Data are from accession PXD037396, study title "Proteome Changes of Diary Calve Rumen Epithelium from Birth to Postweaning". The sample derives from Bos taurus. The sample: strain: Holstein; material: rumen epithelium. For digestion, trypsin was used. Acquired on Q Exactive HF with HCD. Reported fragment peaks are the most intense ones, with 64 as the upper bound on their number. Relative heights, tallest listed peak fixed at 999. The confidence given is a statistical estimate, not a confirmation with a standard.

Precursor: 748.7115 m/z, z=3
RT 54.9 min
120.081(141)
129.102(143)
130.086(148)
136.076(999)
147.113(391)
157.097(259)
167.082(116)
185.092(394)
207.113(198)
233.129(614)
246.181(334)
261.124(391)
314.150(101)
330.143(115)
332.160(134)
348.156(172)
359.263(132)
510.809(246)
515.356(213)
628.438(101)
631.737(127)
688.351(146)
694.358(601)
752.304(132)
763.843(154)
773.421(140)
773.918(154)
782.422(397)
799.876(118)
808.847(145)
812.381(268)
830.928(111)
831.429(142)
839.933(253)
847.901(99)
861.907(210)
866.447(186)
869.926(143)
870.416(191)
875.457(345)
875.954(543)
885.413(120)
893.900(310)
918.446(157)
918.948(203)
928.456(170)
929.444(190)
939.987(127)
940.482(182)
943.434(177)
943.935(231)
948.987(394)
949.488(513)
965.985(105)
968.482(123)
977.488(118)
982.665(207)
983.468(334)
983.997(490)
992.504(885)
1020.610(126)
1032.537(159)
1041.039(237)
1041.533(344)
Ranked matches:
1. YPSFADAASQADGLALIGVLVK plus a calcium ion in place of two protons (+37.947 Da), site not determined, probability 90%
Taxon: Bos taurus
Neutral mass: 2243.113 Da
Fragment annotation: 120.081 -> imm. F; 129.102 -> y1-H2O; 130.086 -> y1-NH3; 136.076 -> imm. Y; 147.113 -> y1; 157.097 -> internal GV; 167.082 -> internal PS-H2O; 185.092 -> internal PS; 233.129 -> a2; 246.181 -> y2; 261.124 -> b2; 314.150 -> internal PSF-H2O; 330.143 -> b3-H2O; 332.160 -> internal PSF; 348.156 -> b3; 359.263 -> y3; 515.356 -> y5; 628.438 -> y6; 694.358 -> y21+++; 773.421 -> y16-H2O++; 773.918 -> y16-NH3++; 782.422 -> y16++; 830.928 -> y17-H2O++; 831.429 -> y17-NH3++; 839.933 -> y17++; 866.447 -> y18-H2O++; 875.457 -> y18++; 875.954 -> y18++ M+1; 939.987 -> y19-H2O++; 940.482 -> y19-NH3++; 948.987 -> y19++; 949.488 -> y19++ M+1; 982.665 -> y10; 983.997 -> y20-NH3++; 992.504 -> y20++; 1041.039 -> y21++; 1041.533 -> y21++ M+1